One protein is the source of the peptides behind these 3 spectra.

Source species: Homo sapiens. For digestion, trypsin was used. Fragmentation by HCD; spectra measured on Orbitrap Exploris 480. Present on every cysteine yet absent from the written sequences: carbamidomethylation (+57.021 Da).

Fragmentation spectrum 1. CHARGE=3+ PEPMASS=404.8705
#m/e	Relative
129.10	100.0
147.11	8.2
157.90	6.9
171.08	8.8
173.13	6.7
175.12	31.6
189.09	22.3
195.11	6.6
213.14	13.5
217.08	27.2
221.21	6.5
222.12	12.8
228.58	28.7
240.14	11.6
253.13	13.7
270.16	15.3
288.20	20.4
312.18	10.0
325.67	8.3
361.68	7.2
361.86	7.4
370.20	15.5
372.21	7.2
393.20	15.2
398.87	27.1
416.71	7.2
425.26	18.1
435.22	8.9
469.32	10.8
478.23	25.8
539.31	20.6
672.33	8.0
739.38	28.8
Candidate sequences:
* EKSEAENHIR - 99%
Ion assignments: 175.12 (y1), 288.20 (y2), 425.26 (y3), 213.14 (y3^2), 539.31 (y4), 270.16 (y4^2), 739.38 (y6), 370.20 (y6^2), 478.23 (y8^2), 361.86 (y9^3), 325.67 (y5-18^2), 361.68 (y6-17^2), 240.14 (b2-18), 398.87 (prec-18^3), 189.09 (internal SE-28), 217.08 (internal SE)

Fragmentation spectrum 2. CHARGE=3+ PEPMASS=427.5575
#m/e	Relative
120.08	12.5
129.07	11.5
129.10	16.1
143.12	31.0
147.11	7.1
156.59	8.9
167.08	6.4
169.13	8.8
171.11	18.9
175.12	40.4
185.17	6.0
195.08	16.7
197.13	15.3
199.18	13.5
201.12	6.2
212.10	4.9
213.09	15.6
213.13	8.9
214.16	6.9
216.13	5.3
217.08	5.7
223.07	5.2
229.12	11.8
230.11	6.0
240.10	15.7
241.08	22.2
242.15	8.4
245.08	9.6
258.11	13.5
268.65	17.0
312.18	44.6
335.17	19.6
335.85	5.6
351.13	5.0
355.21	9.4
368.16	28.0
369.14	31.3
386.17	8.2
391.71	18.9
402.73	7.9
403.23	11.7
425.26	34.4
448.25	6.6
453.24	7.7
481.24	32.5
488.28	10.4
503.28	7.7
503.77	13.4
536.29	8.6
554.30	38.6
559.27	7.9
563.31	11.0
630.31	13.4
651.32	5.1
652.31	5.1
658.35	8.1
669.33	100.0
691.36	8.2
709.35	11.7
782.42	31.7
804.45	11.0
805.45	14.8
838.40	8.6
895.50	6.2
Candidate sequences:
* QEQLLDEIHR - 99%
Ion assignments: 175.12 (y1), 312.18 (y2), 156.59 (y2^2), 425.26 (y3), 213.13 (y3^2), 554.30 (y4), 669.33 (y5), 335.17 (y5^2), 782.42 (y6), 391.71 (y6^2), 895.50 (y7), 448.25 (y7^2), 258.11 (b2), 386.17 (b3), 536.29 (y4-18), 268.65 (y4-18^2), 651.32 (y5-18), 652.31 (y5-17), 503.28 (y8-18^2), 503.77 (y8-17^2), 240.10 (b2-18), 241.08 (b2-17), 368.16 (b3-18), 369.14 (b3-17), 481.24 (b4-18), 709.35 (b6-18), 838.40 (b7-18), 230.11 (a2), 201.12 (internal LD-28), 214.16 (internal QL-28), 217.08 (internal DE-28), 229.12 (internal LD), 242.15 (internal QL), 245.08 (internal DE)
Likely also present: SKVDEAVAVLQAHHAK (4+), giving 147.11 (y1), 216.13 (b2), 355.21 (y3), 559.27 (b5), 563.31 (y5), 630.31 (b6), 691.36 (y6), 804.45 (y7)

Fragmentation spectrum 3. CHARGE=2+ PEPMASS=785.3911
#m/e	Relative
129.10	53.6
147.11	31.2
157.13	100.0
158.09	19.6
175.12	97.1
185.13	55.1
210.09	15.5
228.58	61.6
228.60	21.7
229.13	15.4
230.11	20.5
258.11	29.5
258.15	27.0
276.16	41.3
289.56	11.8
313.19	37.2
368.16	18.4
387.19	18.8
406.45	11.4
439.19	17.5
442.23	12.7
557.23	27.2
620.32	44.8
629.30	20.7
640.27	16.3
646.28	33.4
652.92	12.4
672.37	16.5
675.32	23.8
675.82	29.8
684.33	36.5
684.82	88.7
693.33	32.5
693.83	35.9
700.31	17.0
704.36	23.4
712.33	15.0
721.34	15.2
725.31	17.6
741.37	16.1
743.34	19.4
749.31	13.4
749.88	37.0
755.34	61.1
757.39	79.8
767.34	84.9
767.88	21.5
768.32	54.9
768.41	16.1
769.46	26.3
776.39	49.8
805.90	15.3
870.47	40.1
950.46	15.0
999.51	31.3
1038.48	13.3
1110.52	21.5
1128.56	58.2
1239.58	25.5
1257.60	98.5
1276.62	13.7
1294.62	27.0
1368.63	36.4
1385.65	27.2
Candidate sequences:
* ALQEEELHSKEEK - 99%
Ion assignments: 147.11 (y1), 276.16 (y2), 620.32 (y5), 757.39 (y6), 870.47 (y7), 999.51 (y8), 1128.56 (y9), 1257.60 (y10), 629.30 (y10^2), 1385.65 (y11), 693.33 (y11^2), 749.88 (y12^2), 185.13 (b2), 313.19 (b3), 442.23 (b4), 700.31 (b6), 950.46 (b8), 1294.62 (b11), 712.33 (b12^2), 129.10 (y1-18), 258.15 (y2-18), 387.19 (y3-18), 1239.58 (y10-18), 1368.63 (y11-17), 684.33 (y11-18^2), 684.82 (y11-17^2), 741.37 (y12-17^2), 1276.62 (b11-18), 157.13 (a2), 776.39 (prec-18^2), 230.11 (internal QE-28), 258.11 (internal QE), 693.83 (y11^2 isotope)

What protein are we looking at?
Centrosomal protein of 128 kDa (CEP128, Q6ZU80).

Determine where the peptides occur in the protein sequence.
ALQEEELHSKEEK (554-566), EKSEAENHIR (725-734), QEQLLDEIHR (923-932).

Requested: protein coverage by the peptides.
Of the 1094 residues in the protein, the peptides cover 33, or 3%.